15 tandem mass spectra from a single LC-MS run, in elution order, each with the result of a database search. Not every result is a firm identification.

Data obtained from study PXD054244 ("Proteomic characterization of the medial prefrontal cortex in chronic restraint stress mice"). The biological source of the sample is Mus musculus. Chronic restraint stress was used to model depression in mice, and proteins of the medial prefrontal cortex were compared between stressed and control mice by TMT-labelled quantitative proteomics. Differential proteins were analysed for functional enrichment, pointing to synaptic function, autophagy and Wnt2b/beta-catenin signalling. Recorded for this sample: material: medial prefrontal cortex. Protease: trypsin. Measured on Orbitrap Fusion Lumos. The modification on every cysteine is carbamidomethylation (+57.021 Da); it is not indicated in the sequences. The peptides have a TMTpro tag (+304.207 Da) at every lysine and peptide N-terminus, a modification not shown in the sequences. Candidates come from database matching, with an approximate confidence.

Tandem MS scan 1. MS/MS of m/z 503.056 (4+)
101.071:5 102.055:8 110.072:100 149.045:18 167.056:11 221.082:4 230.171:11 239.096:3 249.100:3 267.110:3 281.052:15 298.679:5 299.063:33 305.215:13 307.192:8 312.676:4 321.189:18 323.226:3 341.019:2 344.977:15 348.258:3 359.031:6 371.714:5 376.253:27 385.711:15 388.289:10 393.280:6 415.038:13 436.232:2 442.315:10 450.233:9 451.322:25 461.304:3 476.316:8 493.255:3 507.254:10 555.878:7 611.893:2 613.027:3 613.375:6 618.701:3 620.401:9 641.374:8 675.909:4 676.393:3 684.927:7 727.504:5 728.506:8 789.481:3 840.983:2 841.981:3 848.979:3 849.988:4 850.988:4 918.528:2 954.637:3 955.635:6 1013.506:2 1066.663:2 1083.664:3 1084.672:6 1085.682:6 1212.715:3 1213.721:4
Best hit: AQHEENIKK - high, 99%
Protein's organism: Mus musculus
Order taken from the database: Q2-H3
Peaks accounted for:
101.071 5 Q immonium
102.055 8 E immonium
110.072 100 H immonium
149.045 18 ?
167.056 11 ?
221.082 4 ?
230.171 11 ?
239.096 3 ?
249.100 3 int HE-H2O
267.110 3 int HE
281.052 15 ?
298.679 5 ?
299.063 33 ?
305.215 13 tag ion
307.192 8 ?
312.676 4 b3-NH3++
321.189 18 b3++
323.226 3 ?
341.019 2 ?
344.977 15 ?
348.258 3 a1
359.031 6 ?
371.714 5 ?
376.253 27 b1
385.711 15 b4++
388.289 10 ?
393.280 6 ?
415.038 13 ?
436.232 2 ?
442.315 10 y2++
450.233 9 b5++
451.322 25 y1
461.304 3 ?
476.316 8 a2
493.255 3 ?
507.254 10 b6++
555.878 7 y4++
611.893 2 y5-NH3++
613.027 3 ?
613.375 6 a3
618.701 3 ?
620.401 9 y5++
641.374 8 b3
675.909 4 ?
676.393 3 ?
684.927 7 y6++
727.504 5 ?
728.506 8 ?
789.481 3 int ENIK
840.983 2 ?
841.981 3 ?
848.979 3 ?
849.988 4 ?
850.988 4 ?
918.528 2 ?
954.637 3 ?
955.635 6 ?
1013.506 2 b6
1066.663 2 ?
1083.664 3 ?
1084.672 6 ?
1085.682 6 ?
1212.715 3 ?
1213.721 4 ?

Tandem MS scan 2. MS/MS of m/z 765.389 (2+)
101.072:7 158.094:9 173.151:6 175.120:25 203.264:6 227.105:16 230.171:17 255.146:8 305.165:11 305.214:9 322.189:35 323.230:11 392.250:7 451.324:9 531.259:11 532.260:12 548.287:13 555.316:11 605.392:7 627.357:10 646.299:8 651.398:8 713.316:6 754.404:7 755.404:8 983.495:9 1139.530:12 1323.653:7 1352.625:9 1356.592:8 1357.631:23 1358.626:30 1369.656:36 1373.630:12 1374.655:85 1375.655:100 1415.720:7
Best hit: SYAQNNPEFR - high, 99%
Protein's organism: Mus musculus
Order taken from the database: A3-Q4, P7-E8
Peaks accounted for:
101.072 7 Q immonium
158.094 9 y1-NH3
173.151 6 ?
175.120 25 y1
203.264 6 ?
227.105 16 ?
230.171 17 ?
255.146 8 ?
305.165 11 y2-NH3
305.214 9 tag ion
322.189 35 y2
323.230 11 ?
392.250 7 b1
451.324 9 ?
531.259 11 y4-NH3
532.260 12 ?
548.287 13 y4
555.316 11 b2
605.392 7 ?
627.357 10 ?
646.299 8 ?
651.398 8 ?
713.316 6 ?
754.404 7 b4
755.404 8 ?
983.495 9 ?
1139.530 12 ?
1323.653 7 ?
1352.625 9 ?
1356.592 8 ?
1357.631 23 ?
1358.626 30 ?
1369.656 36 ?
1373.630 12 ?
1374.655 85 ?
1375.655 100 ?
1415.720 7 ?

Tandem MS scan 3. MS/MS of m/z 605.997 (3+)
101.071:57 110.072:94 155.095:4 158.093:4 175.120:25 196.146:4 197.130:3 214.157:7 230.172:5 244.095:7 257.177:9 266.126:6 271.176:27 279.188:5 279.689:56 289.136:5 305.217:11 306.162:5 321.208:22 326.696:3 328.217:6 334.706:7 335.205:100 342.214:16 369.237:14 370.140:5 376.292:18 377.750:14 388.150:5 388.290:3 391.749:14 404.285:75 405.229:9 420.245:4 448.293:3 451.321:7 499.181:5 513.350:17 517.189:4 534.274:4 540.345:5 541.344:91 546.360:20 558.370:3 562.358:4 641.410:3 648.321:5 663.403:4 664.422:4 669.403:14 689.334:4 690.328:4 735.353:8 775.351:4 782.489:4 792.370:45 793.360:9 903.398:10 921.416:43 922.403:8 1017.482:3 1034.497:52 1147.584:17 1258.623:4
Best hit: VHQILEGSNEVMR - high, 99%
Protein's organism: Mus musculus
Order taken from the database: none
Peaks accounted for:
101.071 57 Q immonium
110.072 94 H immonium
155.095 4 ?
158.093 4 y1-NH3
175.120 25 y1
196.146 4 ?
197.130 3 ?
214.157 7 ?
230.172 5 ?
244.095 7 int NE
257.177 9 ?
266.126 6 int HQ
271.176 27 b2++
279.188 5 ?
279.689 56 ?
289.136 5 y2-NH3
305.217 11 tag ion
306.162 5 y2
321.208 22 ?
326.696 3 b3-NH3++
328.217 6 ?
334.706 7 ?
335.205 100 b3++
342.214 16 ?
369.237 14 ?
370.140 5 ?
376.292 18 a1
377.750 14 ?
388.150 5 int EGSN
388.290 3 ?
391.749 14 b4++
404.285 75 b1
405.229 9 y3
420.245 4 ?
448.293 3 b5++
451.321 7 ?
499.181 5 ?
513.350 17 a2
517.189 4 ?
534.274 4 y4
540.345 5 ?
541.344 91 b2
546.360 20 ?
558.370 3 ?
562.358 4 ?
641.410 3 a3
648.321 5 y5
663.403 4 ?
664.422 4 ?
669.403 14 b3
689.334 4 ?
690.328 4 ?
735.353 8 y6
775.351 4 y7-NH3
782.489 4 b4
792.370 45 y7
793.360 9 ?
903.398 10 y8-H2O
921.416 43 y8
922.403 8 ?
1017.482 3 ?
1034.497 52 y9
1147.584 17 y10
1258.623 4 y11-NH3

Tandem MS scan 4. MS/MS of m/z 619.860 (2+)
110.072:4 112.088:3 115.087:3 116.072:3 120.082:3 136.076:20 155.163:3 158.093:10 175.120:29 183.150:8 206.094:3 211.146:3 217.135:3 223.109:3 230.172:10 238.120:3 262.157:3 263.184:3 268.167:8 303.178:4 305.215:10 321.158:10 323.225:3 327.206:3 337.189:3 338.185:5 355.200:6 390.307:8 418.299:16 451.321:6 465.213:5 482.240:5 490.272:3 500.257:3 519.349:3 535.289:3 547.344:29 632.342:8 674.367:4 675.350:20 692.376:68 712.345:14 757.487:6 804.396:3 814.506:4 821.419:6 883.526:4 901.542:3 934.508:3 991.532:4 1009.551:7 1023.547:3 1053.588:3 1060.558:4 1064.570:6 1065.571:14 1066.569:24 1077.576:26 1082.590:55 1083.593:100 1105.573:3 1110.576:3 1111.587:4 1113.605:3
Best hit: LEPLGSYR - high, 99%
Protein's organism: Mus musculus
Order taken from the database: P3-L4
Peaks accounted for:
110.072 4 ?
112.088 3 R-NH3 immonium
115.087 3 ?
116.072 3 ?
120.082 3 ?
136.076 20 Y immonium
155.163 3 ?
158.093 10 y1-NH3
175.120 29 y1
183.150 8 ?
206.094 3 ?
211.146 3 ?
217.135 3 ?
223.109 3 ?
230.172 10 ?
238.120 3 ?
262.157 3 ?
263.184 3 ?
268.167 8 int PLG
303.178 4 ?
305.215 10 tag ion
321.158 10 y2-NH3
323.225 3 ?
327.206 3 ?
337.189 3 ?
338.185 5 y2
355.200 6 int PLGS
390.307 8 a1
418.299 16 b1
451.321 6 ?
465.213 5 y4-NH3
482.240 5 y4
490.272 3 ?
500.257 3 ?
519.349 3 a2
535.289 3 ?
547.344 29 b2
632.342 8 ?
674.367 4 y6-H2O
675.350 20 y6-NH3
692.376 68 y6
712.345 14 ?
757.487 6 b4
804.396 3 y7-NH3
814.506 4 b5
821.419 6 y7
883.526 4 b6-H2O
901.542 3 b6
934.508 3 ?
991.532 4 ?
1009.551 7 ?
1023.547 3 ?
1053.588 3 ?
1060.558 4 ?
1064.570 6 ?
1065.571 14 ?
1066.569 24 ?
1077.576 26 ?
1082.590 55 ?
1083.593 100 ?
1105.573 3 ?
1110.576 3 ?
1111.587 4 ?
1113.605 3 ?

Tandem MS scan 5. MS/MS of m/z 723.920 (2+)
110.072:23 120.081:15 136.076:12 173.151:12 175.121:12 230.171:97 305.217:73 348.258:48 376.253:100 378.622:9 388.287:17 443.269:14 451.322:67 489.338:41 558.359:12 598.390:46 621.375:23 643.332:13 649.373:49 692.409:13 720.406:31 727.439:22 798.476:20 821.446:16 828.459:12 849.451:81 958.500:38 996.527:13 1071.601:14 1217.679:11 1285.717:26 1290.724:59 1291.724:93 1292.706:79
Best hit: ALCAEFK - high, 99%
Protein's organism: Mus musculus
Order taken from the database: none
Peaks accounted for:
110.072 23 ?
120.081 15 F immonium
136.076 12 ?
173.151 12 ?
175.121 12 ?
230.171 97 ?
305.217 73 tag ion
348.258 48 a1
376.253 100 b1
378.622 9 ?
388.287 17 ?
443.269 14 ?
451.322 67 y1
489.338 41 b2
558.359 12 ?
598.390 46 y2
621.375 23 a3
643.332 13 ?
649.373 49 b3
692.409 13 a4
720.406 31 b4
727.439 22 y3
798.476 20 y4
821.446 16 ?
828.459 12 ?
849.451 81 b5
958.500 38 y5
996.527 13 b6
1071.601 14 y6
1217.679 11 ?
1285.717 26 ?
1290.724 59 ?
1291.724 93 ?
1292.706 79 ?

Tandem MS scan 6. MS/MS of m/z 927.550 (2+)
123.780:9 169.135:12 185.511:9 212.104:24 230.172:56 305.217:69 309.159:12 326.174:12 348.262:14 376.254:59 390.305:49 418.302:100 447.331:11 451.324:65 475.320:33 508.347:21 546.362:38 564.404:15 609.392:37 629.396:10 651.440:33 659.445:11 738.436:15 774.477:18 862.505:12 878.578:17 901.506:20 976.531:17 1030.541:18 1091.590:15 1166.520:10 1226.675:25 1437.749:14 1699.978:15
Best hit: AVALDSDNISLK - high, 99%
Protein's organism: Mus musculus
Order taken from the database: S6-D7, N8-I9
Peaks accounted for:
123.780 9 ?
169.135 12 ?
185.511 9 ?
212.104 24 ?
230.172 56 ?
305.217 69 tag ion
309.159 12 ?
326.174 12 ?
348.262 14 a1
376.254 59 b1
390.305 49 ?
418.302 100 ?
447.331 11 a2
451.324 65 y1
475.320 33 b2
508.347 21 ?
546.362 38 b3
564.404 15 y2
609.392 37 ?
629.396 10 ?
651.440 33 y3
659.445 11 b4
738.436 15 ?
774.477 18 b5
862.505 12 ?
878.578 17 y5
901.506 20 ?
976.531 17 b7
1030.541 18 ?
1091.590 15 ?
1166.520 10 ?
1226.675 25 ?
1437.749 14 ?
1699.978 15 ?
Apparently also in the isolation window: LPNPVEYETGK (2+, m/z 928.03): 508.347 y2, 609.392 y3, 629.396 b3, 738.436 y4, 901.506 y5, 1030.541 y6, 1226.675 y8

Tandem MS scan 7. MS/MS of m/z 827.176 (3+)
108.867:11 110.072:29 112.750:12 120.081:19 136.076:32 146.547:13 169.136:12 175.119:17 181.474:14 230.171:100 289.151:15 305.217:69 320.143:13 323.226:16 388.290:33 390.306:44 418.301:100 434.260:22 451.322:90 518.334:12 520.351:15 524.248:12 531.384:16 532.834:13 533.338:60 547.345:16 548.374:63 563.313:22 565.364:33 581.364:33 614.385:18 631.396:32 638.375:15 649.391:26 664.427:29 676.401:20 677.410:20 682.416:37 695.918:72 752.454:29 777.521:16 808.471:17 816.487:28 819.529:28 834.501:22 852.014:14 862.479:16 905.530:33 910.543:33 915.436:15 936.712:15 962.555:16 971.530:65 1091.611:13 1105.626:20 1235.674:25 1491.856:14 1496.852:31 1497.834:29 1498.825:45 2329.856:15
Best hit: NVKDPVEIQALVNK - high, 99%
Protein's organism: Mus musculus
Order taken from the database: N1-V2, K3-D4, P5-V6
Peaks accounted for:
108.867 11 ?
110.072 29 ?
112.750 12 ?
120.081 19 ?
136.076 32 ?
146.547 13 ?
169.136 12 ?
175.119 17 ?
181.474 14 ?
230.171 100 ?
289.151 15 ?
305.217 69 tag ion
320.143 13 ?
323.226 16 ?
388.290 33 ?
390.306 44 ?
418.301 100 ?
434.260 22 ?
451.322 90 y1
518.334 12 b2
520.351 15 ?
524.248 12 ?
531.384 16 ?
532.834 13 ?
533.338 60 b4++
547.345 16 ?
548.374 63 ?
563.313 22 ?
565.364 33 y2
581.364 33 ?
614.385 18 ?
631.396 32 b6++
638.375 15 ?
649.391 26 ?
664.427 29 y3
676.401 20 ?
677.410 20 ?
682.416 37 ?
695.918 72 b7++
752.454 29 b8++
777.521 16 y4
808.471 17 ?
816.487 28 b9++
819.529 28 ?
834.501 22 ?
852.014 14 b10++
862.479 16 ?
905.530 33 ?
910.543 33 ?
915.436 15 ?
936.712 15 ?
962.555 16 ?
971.530 65 ?
1091.611 13 ?
1105.626 20 ?
1235.674 25 ?
1491.856 14 ?
1496.852 31 ?
1497.834 29 ?
1498.825 45 ?
2329.856 15 ?

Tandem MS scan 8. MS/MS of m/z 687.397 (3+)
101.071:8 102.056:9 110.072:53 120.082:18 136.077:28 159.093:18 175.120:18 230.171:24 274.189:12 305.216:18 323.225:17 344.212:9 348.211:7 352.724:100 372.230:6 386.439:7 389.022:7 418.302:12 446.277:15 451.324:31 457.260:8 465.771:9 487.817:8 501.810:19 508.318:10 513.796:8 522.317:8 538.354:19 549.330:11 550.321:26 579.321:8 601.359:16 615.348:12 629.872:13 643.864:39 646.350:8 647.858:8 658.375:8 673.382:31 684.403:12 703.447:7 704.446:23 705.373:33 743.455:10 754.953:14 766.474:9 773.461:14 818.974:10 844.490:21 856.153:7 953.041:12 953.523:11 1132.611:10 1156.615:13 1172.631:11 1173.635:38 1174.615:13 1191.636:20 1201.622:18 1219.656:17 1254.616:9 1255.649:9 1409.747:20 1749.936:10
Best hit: RLWLEYEDISK - fairly high, 95%
Protein's organism: Mus musculus
Order taken from the database: R1-E5, Y6-E7
Peaks accounted for:
101.071 8 ?
102.056 9 E immonium
110.072 53 ?
120.082 18 ?
136.077 28 Y immonium
159.093 18 W immonium
175.120 18 ?
230.171 24 ?
274.189 12 ?
305.216 18 tag ion
323.225 17 ?
344.212 9 ?
348.211 7 ?
352.724 100 ?
372.230 6 b3-NH3++
386.439 7 ?
389.022 7 ?
418.302 12 ?
446.277 15 ?
451.324 31 y1
457.260 8 ?
465.771 9 ?
487.817 8 ?
501.810 19 b5++
508.318 10 ?
513.796 8 ?
522.317 8 ?
538.354 19 y2
549.330 11 ?
550.321 26 ?
579.321 8 ?
601.359 16 ?
615.348 12 ?
629.872 13 ?
643.864 39 ?
646.350 8 ?
647.858 8 b7++
658.375 8 ?
673.382 31 ?
684.403 12 ?
703.447 7 ?
704.446 23 ?
705.373 33 b8++
743.455 10 b3-NH3
754.953 14 ?
766.474 9 y4
773.461 14 ?
818.974 10 ?
844.490 21 ?
856.153 7 ?
953.041 12 ?
953.523 11 ?
1132.611 10 ?
1156.615 13 ?
1172.631 11 ?
1173.635 38 ?
1174.615 13 ?
1191.636 20 ?
1201.622 18 ?
1219.656 17 ?
1254.616 9 ?
1255.649 9 ?
1409.747 20 b8
1749.936 10 ?

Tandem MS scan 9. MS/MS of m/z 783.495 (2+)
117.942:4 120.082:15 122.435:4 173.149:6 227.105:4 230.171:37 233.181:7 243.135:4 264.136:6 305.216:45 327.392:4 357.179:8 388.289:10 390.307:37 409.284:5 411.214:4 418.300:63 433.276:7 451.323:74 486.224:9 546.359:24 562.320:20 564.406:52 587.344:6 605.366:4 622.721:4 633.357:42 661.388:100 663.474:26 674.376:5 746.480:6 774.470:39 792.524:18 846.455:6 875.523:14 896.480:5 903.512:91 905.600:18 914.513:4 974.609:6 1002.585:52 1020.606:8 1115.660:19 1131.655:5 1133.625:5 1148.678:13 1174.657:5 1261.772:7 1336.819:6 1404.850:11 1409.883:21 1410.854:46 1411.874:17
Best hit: IQDIEVLK - high, 99%
Protein's organism: Mus musculus
Order taken from the database: none
Peaks accounted for:
117.942 4 ?
120.082 15 ?
122.435 4 ?
173.149 6 ?
227.105 4 ?
230.171 37 ?
233.181 7 ?
243.135 4 int IE
264.136 6 ?
305.216 45 tag ion
327.392 4 ?
357.179 8 int QDI
388.289 10 ?
390.307 37 a1
409.284 5 ?
411.214 4 ?
418.300 63 b1
433.276 7 ?
451.323 74 y1
486.224 9 int QDIE
546.359 24 b2
562.320 20 ?
564.406 52 y2
587.344 6 ?
605.366 4 ?
622.721 4 ?
633.357 42 ?
661.388 100 b3
663.474 26 y3
674.376 5 ?
746.480 6 a4
774.470 39 b4
792.524 18 y4
846.455 6 ?
875.523 14 a5
896.480 5 ?
903.512 91 b5
905.600 18 y5
914.513 4 ?
974.609 6 ?
1002.585 52 b6
1020.606 8 ?
1115.660 19 b7
1131.655 5 y7-NH3
1133.625 5 ?
1148.678 13 y7
1174.657 5 ?
1261.772 7 ?
1336.819 6 ?
1404.850 11 ?
1409.883 21 ?
1410.854 46 ?
1411.874 17 ?

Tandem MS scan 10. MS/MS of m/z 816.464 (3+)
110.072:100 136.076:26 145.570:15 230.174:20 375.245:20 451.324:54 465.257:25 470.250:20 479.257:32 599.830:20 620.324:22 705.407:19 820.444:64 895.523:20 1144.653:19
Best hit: EGEISHLQLEISNLEK - fairly high, 90%
Protein's organism: Mus musculus
Order taken from the database: E1-E3, I4-S5, L7-Q8, L9-E15
Peaks accounted for:
110.072 100 H immonium
136.076 26 ?
145.570 15 ?
230.174 20 ?
375.245 20 ?
451.324 54 y1
465.257 25 ?
470.250 20 b6-H2O++
479.257 32 b6++
599.830 20 b8++
620.324 22 b3
705.407 19 ?
820.444 64 b5
895.523 20 ?
1144.653 19 ?

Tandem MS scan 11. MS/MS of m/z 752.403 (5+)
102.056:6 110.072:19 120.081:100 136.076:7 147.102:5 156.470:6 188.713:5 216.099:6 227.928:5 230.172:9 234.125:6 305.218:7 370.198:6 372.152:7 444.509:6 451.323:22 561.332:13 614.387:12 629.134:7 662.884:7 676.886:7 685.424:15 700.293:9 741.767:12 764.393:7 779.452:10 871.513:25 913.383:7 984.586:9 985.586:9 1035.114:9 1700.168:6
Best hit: QENQEAVGGFFSQIGELYVVHHLWAYK - low, 60%
Peaks accounted for:
102.056 6 E immonium
110.072 19 H immonium
120.081 100 F immonium
136.076 7 Y immonium
147.102 5 ?
156.470 6 ?
188.713 5 ?
216.099 6 int SQ
227.928 5 ?
230.172 9 ?
234.125 6 ?
305.218 7 tag ion
370.198 6 ?
372.152 7 int ENQ
444.509 6 ?
451.323 22 y1
561.332 13 y6++
614.387 12 y2
629.134 7 ?
662.884 7 ?
676.886 7 ?
685.424 15 y3
700.293 9 ?
741.767 12 ?
764.393 7 ?
779.452 10 ?
871.513 25 y4
913.383 7 ?
984.586 9 y5
985.586 9 y5 13C
1035.114 9 ?
1700.168 6 ?

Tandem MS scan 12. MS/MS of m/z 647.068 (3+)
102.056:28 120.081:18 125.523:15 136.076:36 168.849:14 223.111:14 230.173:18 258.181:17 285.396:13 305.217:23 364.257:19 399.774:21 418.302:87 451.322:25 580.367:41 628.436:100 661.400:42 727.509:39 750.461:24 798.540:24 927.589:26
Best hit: IPLVAEVYGIEK - high, 99%
Protein's organism: Mus musculus
Order taken from the database: P2-L3, V7-Y8, G9-I10
Peaks accounted for:
102.056 28 E immonium
120.081 18 ?
125.523 15 ?
136.076 36 Y immonium
168.849 14 ?
223.111 14 ?
230.173 18 ?
258.181 17 ?
285.396 13 ?
305.217 23 tag ion
364.257 19 ?
399.774 21 ?
418.302 87 b1
451.322 25 y1
580.367 41 y2
628.436 100 b3
661.400 42 ?
727.509 39 b4
750.461 24 y4
798.540 24 b5
927.589 26 b6

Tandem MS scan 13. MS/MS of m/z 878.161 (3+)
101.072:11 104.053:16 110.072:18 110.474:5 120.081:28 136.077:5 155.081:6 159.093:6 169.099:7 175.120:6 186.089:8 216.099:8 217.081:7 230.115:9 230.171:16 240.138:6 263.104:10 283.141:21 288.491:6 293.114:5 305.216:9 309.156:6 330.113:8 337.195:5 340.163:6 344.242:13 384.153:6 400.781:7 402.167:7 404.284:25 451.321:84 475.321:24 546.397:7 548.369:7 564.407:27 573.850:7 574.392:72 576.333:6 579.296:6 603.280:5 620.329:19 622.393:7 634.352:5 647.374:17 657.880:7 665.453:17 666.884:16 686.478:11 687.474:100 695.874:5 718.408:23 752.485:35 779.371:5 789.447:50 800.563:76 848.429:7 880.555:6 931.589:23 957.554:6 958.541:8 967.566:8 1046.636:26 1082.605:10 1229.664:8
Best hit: VAVLLMDTQGAFDSQSTIK - high, 99%
Protein's organism: Mus musculus
Order taken from the database: T8-A11
Peaks accounted for:
101.072 11 Q immonium
104.053 16 M immonium
110.072 18 ?
110.474 5 ?
120.081 28 F immonium
136.077 5 ?
155.081 6 ?
159.093 6 ?
169.099 7 ?
175.120 6 ?
186.089 8 int QG
216.099 8 int SQ
217.081 7 int DT
230.115 9 int TQ
230.171 16 ?
240.138 6 ?
263.104 10 int FD
283.141 21 ?
288.491 6 ?
293.114 5 ?
305.216 9 tag ion
309.156 6 ?
330.113 8 ?
337.195 5 ?
340.163 6 ?
344.242 13 ?
384.153 6 ?
400.781 7 ?
402.167 7 ?
404.284 25 b1
451.321 84 y1
475.321 24 b2
546.397 7 a3
548.369 7 ?
564.407 27 y2
573.850 7 ?
574.392 72 b3
576.333 6 ?
579.296 6 ?
603.280 5 ?
620.329 19 ?
622.393 7 ?
634.352 5 ?
647.374 17 ?
657.880 7 ?
665.453 17 y3
666.884 16 ?
686.478 11 ?
687.474 100 b4
695.874 5 ?
718.408 23 ?
752.485 35 y4
779.371 5 ?
789.447 50 ?
800.563 76 b5
848.429 7 ?
880.555 6 y5
931.589 23 b6
957.554 6 ?
958.541 8 ?
967.566 8 y6
1046.636 26 b7
1082.605 10 y7
1229.664 8 y8

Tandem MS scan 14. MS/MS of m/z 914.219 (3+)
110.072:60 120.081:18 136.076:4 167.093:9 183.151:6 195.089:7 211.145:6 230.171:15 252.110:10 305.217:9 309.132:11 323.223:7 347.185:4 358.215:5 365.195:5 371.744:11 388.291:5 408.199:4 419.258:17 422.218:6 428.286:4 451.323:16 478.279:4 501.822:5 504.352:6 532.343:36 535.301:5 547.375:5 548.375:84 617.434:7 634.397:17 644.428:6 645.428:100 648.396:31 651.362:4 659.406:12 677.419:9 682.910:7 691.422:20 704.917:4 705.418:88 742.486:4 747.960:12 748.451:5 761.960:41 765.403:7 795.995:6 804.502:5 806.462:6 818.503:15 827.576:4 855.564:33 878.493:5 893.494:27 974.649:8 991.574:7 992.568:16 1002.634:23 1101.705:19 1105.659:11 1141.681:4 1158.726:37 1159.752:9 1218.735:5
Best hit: NLLPLFVGHNLLLVSEEPK - high, 99%
Protein's organism: Mus musculus
Order taken from the database: none
Peaks accounted for:
110.072 60 H immonium
120.081 18 F immonium
136.076 4 ?
167.093 9 int GH-CO
183.151 6 int LP-CO
195.089 7 int GH
211.145 6 int LP
230.171 15 ?
252.110 10 int HN
305.217 9 tag ion
309.132 11 int GHN
323.223 7 ?
347.185 4 ?
358.215 5 int PLF
365.195 5 int HNL
371.744 11 ?
388.291 5 ?
408.199 4 int VGHN
419.258 17 b1
422.218 6 int GHNL
428.286 4 ?
451.323 16 y1
478.279 4 int HNLL
501.822 5 ?
504.352 6 a2
532.343 36 b2
535.301 5 ?
547.375 5 ?
548.375 84 y2
617.434 7 a3
634.397 17 ?
644.428 6 ?
645.428 100 b3
648.396 31 b9++
651.362 4 int PLFVGH
659.406 12 y3-H2O
677.419 9 y3
682.910 7 ?
691.422 20 ?
704.917 4 ?
705.418 88 b10++
742.486 4 b4
747.960 12 ?
748.451 5 ?
761.960 41 b11++
765.403 7 ?
795.995 6 ?
804.502 5 ?
806.462 6 y4
818.503 15 b12++
827.576 4 a5
855.564 33 b5
878.493 5 ?
893.494 27 y5
974.649 8 ?
991.574 7 y15-NH3++
992.568 16 y6
1002.634 23 b6
1101.705 19 b7
1105.659 11 ?
1141.681 4 ?
1158.726 37 b8
1159.752 9 ?
1218.735 5 y8

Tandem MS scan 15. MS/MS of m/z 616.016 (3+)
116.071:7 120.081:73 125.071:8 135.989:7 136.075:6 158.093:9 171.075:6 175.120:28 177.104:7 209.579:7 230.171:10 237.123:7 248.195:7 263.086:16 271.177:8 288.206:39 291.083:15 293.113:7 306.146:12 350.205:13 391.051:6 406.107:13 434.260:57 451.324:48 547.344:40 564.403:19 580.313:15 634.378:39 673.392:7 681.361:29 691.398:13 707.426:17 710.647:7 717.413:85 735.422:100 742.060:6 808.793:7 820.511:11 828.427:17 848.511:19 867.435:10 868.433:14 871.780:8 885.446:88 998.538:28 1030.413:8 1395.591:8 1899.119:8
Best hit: ELSTILGFTYEIR - high, 99%
Protein's organism: Mus musculus
Order taken from the database: Y10-E11
Peaks accounted for:
116.071 7 ?
120.081 73 F immonium
125.071 8 ?
135.989 7 ?
136.075 6 Y immonium
158.093 9 y1-NH3
171.075 6 ?
175.120 28 y1
177.104 7 ?
209.579 7 ?
230.171 10 ?
237.123 7 ?
248.195 7 ?
263.086 16 ?
271.177 8 y2-NH3
288.206 39 y2
291.083 15 ?
293.113 7 int YE
306.146 12 int GFT
350.205 13 ?
391.051 6 ?
406.107 13 ?
434.260 57 b1
451.324 48 ?
547.344 40 b2
564.403 19 ?
580.313 15 y4
634.378 39 b3
673.392 7 ?
681.361 29 y5
691.398 13 ?
707.426 17 a4
710.647 7 ?
717.413 85 b4-H2O
735.422 100 b4
742.060 6 ?
808.793 7 ?
820.511 11 a5
828.427 17 y6
848.511 19 b5
867.435 10 y7-H2O
868.433 14 y7-NH3
871.780 8 ?
885.446 88 y7
998.538 28 y8
1030.413 8 ?
1395.591 8 ?
1899.119 8 ?